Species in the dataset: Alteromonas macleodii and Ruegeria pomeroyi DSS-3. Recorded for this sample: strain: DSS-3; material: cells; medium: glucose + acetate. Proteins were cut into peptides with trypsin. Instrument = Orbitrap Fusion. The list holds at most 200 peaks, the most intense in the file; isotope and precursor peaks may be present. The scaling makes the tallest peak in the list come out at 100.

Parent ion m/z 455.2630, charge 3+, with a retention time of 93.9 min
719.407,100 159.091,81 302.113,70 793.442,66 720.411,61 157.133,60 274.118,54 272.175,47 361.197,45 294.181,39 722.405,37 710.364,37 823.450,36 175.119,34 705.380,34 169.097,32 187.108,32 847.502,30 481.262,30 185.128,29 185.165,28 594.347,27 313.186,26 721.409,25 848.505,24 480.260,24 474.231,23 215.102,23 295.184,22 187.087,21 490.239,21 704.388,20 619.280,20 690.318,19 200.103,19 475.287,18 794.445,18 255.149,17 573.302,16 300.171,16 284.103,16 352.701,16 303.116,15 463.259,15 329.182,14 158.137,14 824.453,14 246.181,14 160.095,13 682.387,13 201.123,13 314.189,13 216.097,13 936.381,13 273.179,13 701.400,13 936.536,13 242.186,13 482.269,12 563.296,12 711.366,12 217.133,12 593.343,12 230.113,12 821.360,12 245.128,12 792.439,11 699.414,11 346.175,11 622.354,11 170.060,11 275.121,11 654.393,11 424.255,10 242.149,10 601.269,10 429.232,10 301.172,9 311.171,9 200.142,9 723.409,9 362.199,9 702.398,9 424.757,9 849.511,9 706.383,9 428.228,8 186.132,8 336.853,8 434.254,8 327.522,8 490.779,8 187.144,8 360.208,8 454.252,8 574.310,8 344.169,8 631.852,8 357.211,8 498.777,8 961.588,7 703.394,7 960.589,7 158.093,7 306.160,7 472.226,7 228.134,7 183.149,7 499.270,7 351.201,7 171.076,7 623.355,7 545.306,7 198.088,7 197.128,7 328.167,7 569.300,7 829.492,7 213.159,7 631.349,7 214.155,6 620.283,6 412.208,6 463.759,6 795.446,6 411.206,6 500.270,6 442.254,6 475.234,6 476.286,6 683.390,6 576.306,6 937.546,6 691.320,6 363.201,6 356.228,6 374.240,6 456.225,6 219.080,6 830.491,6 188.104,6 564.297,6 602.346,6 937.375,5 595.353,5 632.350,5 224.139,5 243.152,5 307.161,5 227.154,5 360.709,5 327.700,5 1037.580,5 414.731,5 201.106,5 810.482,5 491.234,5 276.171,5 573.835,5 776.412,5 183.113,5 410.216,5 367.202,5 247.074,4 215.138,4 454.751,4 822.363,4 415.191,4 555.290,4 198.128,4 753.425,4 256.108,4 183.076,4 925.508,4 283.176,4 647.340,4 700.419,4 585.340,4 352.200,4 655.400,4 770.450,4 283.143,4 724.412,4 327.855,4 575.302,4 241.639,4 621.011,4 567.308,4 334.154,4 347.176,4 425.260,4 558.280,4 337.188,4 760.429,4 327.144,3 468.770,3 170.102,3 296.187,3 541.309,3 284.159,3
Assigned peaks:
175.12: y1
434.25: y3
563.30: y4
710.36: y5
823.45: y6
936.54: y7
468.77: y7²⁺
1037.58: y8
213.16: b2
158.09: y1-NH3
567.31: y9-H2O²⁺
185.17: a2
682.39: parent²⁺
564.30: y4 isotope
711.37: y5 isotope
824.45: y6 isotope
937.55: y7 isotope
Best hit: VLNTLLFEMKR
Confidence: 90%
Elemental formula: C62H106N16O16S
Calculated monoisotopic mass: 1362.7693 Da
Error: -1.6 ppm
Matched intensity: 10%
Cleavages seen: 8 of 10
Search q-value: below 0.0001
From protein: Acetyl-CoA acetyltransferase (phbA, Q5LXA8)
Organism: Ruegeria pomeroyi
Measured neutral mass: 1362.767 Da
Residues whose order the peaks leave open: V1-L2, M9-K10
Likely also present: VDWIKPFTQVK (3+), giving b2 215.10, y2 246.18, y3 374.24, y4 475.29, y5 622.35, y6 719.41, y7 847.50, y8 960.59